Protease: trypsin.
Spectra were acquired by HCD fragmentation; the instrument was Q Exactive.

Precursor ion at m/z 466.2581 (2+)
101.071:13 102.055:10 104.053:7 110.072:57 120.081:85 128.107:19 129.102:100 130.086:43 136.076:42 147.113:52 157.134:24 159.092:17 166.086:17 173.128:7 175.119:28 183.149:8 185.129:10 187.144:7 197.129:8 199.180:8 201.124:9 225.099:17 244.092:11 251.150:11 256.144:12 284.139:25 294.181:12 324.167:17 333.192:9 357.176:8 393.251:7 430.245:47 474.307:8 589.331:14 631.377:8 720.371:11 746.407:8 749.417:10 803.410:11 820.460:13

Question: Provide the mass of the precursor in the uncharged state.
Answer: 930.502 Da. Working: subtract the proton mass 1.00728 from the m/z, then multiply by 2.

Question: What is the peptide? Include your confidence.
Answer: KMEIPWK (high, 99%)

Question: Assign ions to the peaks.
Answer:
129.102 y1-18
147.113 y1
430.245 y3
130.086 y1-17
159.092 imm. W
803.410 y6
102.055 imm. E
333.192 y2
104.053 imm. M

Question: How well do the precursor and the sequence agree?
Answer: The expected m/z is 466.2571, making the error +2.1 ppm.